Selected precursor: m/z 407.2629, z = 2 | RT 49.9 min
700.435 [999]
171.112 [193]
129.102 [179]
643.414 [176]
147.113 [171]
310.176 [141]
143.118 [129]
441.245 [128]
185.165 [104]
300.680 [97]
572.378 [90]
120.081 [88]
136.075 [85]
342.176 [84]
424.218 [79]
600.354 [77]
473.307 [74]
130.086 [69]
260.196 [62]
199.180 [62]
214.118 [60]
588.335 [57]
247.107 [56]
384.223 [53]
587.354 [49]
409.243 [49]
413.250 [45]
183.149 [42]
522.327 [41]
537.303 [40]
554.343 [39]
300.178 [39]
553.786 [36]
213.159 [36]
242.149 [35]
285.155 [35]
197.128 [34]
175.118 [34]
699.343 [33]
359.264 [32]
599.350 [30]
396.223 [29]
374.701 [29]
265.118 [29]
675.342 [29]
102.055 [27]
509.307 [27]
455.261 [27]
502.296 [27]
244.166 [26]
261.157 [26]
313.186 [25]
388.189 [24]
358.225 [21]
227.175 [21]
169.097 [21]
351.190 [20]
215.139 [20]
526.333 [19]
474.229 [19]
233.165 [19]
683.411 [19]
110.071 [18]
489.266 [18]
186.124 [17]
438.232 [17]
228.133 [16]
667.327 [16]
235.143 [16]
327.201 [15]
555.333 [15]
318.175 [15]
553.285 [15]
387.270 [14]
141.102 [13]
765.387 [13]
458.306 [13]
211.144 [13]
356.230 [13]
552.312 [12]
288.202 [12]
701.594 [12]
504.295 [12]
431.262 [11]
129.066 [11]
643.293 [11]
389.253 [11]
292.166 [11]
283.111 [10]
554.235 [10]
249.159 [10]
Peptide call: IGAVNVIK (secure, 98%)
Mods: none
Elemental formula: C37H68N10O10
Theoretical neutral mass: 812.5120 Da
Precursor mass error: -0.9 ppm
Share of listed intensity explained: 57%
Bonds covered: 7 of 7
Order taken from the database: none
Peak identities: [(129.066, "int. GA"), (129.102, "y1-H2O"), (130.086, "y1-NH3"), (143.118, "a2"), (147.113, "y1"), (171.112, "b2"), (185.165, "int. VI-CO"), (186.124, "int. VN-CO"), (213.159, "int. VI"), (214.118, "int. VN"), (228.133, "int. GAV"), (242.149, "b3"), (260.196, "y2"), (285.155, "int. AVN"), (313.186, "int. VNV"), (327.201, "int. NVI"), (342.176, "int. GAVN"), (359.264, "y3"), (384.223, "int. AVNV"), (438.232, "b5-NH3"), (455.261, "b5"), (473.307, "y4"), (537.303, "b6-NH3"), (572.378, "y5"), (643.414, "y6"), (683.411, "y7-NH3"), (700.435, "y7")]

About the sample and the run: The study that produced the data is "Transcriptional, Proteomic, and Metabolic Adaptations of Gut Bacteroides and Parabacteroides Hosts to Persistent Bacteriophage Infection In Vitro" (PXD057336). Proteins were subjected to digestion with trypsin. Tandem mass spectra were obtained on Orbitrap Exploris 480 by means of HCD fragmentation.